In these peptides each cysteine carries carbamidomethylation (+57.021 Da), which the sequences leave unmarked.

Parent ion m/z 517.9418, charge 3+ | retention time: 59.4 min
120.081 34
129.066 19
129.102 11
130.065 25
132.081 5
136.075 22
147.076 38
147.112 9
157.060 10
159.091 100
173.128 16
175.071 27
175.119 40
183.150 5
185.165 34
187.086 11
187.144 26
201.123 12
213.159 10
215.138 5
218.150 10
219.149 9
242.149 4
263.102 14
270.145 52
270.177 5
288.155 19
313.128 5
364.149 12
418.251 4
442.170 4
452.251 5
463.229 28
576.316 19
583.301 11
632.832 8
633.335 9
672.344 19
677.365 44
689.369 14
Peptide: SSLVFDTIAAESRR
Probability: 0.99
Modifications: none | Monoisotopic mass: 1550.8053 Da | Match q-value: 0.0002 | Precursor neutral mass: 1550.804 Da | Order taken from the database: F5-D6, T7-I8, A9-E11, S12-R13
Peaks accounted for:
120.081 34 Imm-F
129.066 19 ?
129.102 11 ?
130.065 25 ?
132.081 5 ?
136.075 22 ?
147.076 38 a2
147.112 9 ?
157.060 10 b2-H2O
159.091 100 ?
173.128 16 ?
175.071 27 b2
175.119 40 y1
183.150 5 ?
185.165 34 ?
187.086 11 ?
187.144 26 ?
201.123 12 ?
213.159 10 ?
215.138 5 ?
218.150 10 ?
219.149 9 ?
242.149 4 ?
263.102 14 ?
270.145 52 b3-H2O
270.177 5 ?
288.155 19 b3
313.128 5 ?
364.149 12 internal FDT
418.251 4 y3
442.170 4 ?
452.251 5 y8²⁺
463.229 28 ?
576.316 19 ?
583.301 11 y10²⁺
632.832 8 y11²⁺
633.335 9 y11²⁺ isotope
672.344 19 y6-NH3
677.365 44 ?
689.369 14 y6

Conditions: The sample analysed here came from Microbacterium sp. Proteins were digested with trypsin. The instrument in this experiment was Q Exactive HF.